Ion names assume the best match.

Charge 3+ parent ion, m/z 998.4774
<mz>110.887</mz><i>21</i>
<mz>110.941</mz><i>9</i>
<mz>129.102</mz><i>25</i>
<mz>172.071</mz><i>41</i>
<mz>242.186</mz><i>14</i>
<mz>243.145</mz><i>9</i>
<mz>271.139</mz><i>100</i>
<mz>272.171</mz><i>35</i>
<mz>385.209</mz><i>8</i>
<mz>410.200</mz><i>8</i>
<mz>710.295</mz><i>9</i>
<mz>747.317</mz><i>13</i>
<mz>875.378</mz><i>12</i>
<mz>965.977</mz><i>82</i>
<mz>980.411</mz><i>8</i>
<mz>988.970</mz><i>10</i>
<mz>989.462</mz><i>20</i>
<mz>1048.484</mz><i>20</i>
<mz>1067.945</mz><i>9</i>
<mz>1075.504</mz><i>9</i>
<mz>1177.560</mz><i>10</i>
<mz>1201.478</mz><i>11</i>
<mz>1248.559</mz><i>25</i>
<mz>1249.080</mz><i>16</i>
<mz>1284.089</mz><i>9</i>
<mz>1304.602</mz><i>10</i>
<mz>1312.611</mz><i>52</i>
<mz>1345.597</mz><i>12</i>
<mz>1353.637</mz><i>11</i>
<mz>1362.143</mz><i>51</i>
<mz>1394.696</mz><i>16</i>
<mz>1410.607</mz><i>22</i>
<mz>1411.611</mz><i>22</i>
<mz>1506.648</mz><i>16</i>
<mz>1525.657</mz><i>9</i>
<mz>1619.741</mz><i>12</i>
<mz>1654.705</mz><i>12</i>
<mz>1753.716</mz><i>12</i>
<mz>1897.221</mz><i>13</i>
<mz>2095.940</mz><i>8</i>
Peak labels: b2 (172.071), a3 (243.145), b3 (271.139), y2 (272.171), b5-NH3 (410.200), y6 (747.317), y7 (875.378), y19²⁺ (1048.484), y9 (1075.504), y23²⁺ (1248.559), y24²⁺ (1284.089), y25²⁺ (1312.611), y12-NH3 (1345.597), y26-NH3²⁺ (1353.637), y26²⁺ (1362.143), y14 (1506.648), y15 (1619.741)
Best match: NGVVGASAQNPHEIIGSGETSLQNC(cam)NSPR [90%]
Modified residues: carbamidomethylation on C25; Backbone bonds with an ion: 12 of 28; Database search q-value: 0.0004; Organism: Marchantia polymorpha

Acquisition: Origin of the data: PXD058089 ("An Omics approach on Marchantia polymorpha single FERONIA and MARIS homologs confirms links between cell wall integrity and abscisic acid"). Material from Marchantia polymorpha was analysed. Recorded for this sample: run type: fraction series; material: thallus with rhizoids; pooled conditions: Tak-1, Tak-2, Mpfer-1, Mpmri-1; extract: strong cation exchange fractionation; fraction: SCX fraction 7. Proteins were subjected to digestion with trypsin. Fragmentation was carried out by HCD, with Q Exactive Plus as the instrument.